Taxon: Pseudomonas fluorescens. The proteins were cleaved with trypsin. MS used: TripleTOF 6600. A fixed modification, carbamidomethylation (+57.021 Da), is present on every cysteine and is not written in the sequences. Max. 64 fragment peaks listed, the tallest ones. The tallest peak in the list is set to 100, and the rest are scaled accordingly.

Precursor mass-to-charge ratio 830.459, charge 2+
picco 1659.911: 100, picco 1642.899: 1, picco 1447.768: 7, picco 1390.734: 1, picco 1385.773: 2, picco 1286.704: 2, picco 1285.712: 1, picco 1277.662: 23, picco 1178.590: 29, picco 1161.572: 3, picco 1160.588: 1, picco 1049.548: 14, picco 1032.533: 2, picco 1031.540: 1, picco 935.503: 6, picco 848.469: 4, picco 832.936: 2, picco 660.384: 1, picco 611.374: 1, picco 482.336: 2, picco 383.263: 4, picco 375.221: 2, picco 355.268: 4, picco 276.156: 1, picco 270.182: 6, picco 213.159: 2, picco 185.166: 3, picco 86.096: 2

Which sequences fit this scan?
1. VLGLVENSSTTAIVEK (firm, 99%)

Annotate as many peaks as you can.
imm(L/I) (86.096) | a2 (185.166) | b2 (213.159) | b3 (270.182) | y2 (276.156) | a4 (355.268) | y3 (375.221) | b4 (383.263) | b5 (482.336) | b6 (611.374) | y6 (660.384) | y8 (848.469) | y9 (935.503) | y10-H2O (1031.540) | y10-NH3 (1032.533) | y10 (1049.548) | y11-H2O (1160.588) | y11-NH3 (1161.572) | y11 (1178.590) | y12 (1277.662) | b13 (1285.712) | y13 (1390.734) | y14 (1447.768) | p (1659.911)

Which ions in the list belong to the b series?
b2, b3, b4, b5, b6 and b13.